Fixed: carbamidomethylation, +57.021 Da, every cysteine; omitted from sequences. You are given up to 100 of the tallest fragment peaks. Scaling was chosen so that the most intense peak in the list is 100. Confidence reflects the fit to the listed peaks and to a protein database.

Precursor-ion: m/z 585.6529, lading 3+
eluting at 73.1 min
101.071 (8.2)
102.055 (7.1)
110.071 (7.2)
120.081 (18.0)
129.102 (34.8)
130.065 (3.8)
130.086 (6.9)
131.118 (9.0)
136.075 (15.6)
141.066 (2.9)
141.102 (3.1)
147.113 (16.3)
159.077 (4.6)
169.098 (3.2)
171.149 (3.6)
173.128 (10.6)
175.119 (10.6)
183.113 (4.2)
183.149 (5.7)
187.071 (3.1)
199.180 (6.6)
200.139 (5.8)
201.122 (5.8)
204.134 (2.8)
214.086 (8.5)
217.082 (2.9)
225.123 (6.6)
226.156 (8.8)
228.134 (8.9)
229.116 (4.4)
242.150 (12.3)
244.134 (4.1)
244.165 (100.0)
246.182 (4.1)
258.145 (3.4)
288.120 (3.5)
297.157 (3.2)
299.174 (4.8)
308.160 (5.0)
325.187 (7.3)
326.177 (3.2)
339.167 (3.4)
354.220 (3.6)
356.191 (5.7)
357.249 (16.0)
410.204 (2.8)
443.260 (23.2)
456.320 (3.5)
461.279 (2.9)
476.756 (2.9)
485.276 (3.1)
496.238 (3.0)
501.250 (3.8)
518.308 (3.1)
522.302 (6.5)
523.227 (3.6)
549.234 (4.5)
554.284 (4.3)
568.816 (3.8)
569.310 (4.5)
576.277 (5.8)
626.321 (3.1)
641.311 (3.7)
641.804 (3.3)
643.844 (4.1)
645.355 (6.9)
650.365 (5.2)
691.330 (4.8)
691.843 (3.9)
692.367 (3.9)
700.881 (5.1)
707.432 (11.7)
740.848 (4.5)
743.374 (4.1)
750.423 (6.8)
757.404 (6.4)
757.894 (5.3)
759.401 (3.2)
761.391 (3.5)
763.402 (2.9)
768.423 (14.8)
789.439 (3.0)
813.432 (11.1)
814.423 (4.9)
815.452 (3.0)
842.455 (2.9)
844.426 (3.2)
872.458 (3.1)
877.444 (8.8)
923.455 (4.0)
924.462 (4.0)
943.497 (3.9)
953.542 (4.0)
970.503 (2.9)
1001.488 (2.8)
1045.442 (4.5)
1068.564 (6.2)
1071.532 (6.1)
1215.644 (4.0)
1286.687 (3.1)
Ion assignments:
| m/z | ion |
|---|---|
| 101.07 | immonium Q |
| 120.08 | immonium F |
| 129.10 | y1-H2O |
| 130.09 | y1-NH3 |
| 147.11 | y1 |
| 225.12 | b2-NH3 |
| 242.15 | b2 |
| 258.15 | y2-NH3 |
| 297.16 | int(PAQ) |
| 339.17 | b3-NH3 |
| 356.19 | b3 |
| 443.26 | y4 |
| 522.30 | b5-H2O |
| 643.84 | y12++ |
| 750.42 | y7-H2O |
| 757.40 | y14++ |
| 768.42 | y7 |
| 953.54 | y9 |
| 970.50 | b9-NH3 |
| 1068.56 | y10 |
| 1215.64 | y11 |
| 1286.69 | y12 |
Sequence: IQNLAFDGKPIDPAQK
Confidence: 99%
PTMs: none; Molecular formula: C79H127N21O24; Precursor error: +0.3 ppm; Measured neutral mass: 1753.937 Da

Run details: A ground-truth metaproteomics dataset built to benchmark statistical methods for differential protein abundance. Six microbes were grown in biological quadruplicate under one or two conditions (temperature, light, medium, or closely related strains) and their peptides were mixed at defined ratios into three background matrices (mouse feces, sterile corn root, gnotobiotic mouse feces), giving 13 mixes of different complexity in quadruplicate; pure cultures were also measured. Digestion enzyme: trypsin. Fragmentation: HCD; instrument: Orbitrap Exploris 480.